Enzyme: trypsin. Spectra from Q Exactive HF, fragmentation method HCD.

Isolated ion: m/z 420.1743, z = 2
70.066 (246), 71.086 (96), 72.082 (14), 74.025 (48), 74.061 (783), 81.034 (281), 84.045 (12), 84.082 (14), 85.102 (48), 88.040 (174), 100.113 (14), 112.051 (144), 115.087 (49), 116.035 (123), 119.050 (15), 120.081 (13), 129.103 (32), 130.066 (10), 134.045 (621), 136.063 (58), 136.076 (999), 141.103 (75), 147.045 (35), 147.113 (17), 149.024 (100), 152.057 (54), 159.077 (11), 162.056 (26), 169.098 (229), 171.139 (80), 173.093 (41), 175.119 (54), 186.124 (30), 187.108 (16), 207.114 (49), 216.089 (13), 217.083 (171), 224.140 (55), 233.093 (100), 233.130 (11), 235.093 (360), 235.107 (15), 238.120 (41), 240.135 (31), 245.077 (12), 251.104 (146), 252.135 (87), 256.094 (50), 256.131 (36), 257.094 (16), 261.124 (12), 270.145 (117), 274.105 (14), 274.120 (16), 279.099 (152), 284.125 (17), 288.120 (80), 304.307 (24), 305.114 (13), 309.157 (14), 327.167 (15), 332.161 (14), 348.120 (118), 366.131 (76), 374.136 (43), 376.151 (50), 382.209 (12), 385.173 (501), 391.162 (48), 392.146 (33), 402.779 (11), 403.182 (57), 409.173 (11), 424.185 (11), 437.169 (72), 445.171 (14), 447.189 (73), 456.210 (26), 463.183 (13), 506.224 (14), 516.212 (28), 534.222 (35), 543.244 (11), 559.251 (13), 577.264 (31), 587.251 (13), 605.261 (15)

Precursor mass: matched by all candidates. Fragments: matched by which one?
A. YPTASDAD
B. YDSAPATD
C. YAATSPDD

Answer: B
Matched b and y ions stand at 2 for A, 8 for B and 2 for C.

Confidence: 99%
Identified fragments: 134.045: y1, 235.093: y2, 403.182: y4, 279.099: b2, 366.131: b3, 437.169: b4, 534.222: b5, 605.261: b6, 116.035: y1-H2O, 217.083: y2-H2O, 288.120: y3-H2O, 385.173: y4-H2O, 456.210: y5-H2O, 543.244: y6-H2O, 348.120: b3-H2O, 516.212: b5-H2O, 587.251: b6-H2O, 251.104: a2, 409.173: a4, 506.224: a5, 577.264: a6, 141.103: int(AP-CO), 159.077: int(SA), 169.098: int(AP), 173.093: int(AT), 238.120: int(SAP-H2O), 240.135: int(APA), 252.135: int(PAT-H2O), 256.094: int(DSA-H2O), 256.131: int(SAP), 270.145: int(PAT), 274.105: int(DSA), 327.167: int(SAPA), 70.066: Imm-P, 74.061: Imm-T, 88.040: Imm-D, 136.076: Imm-Y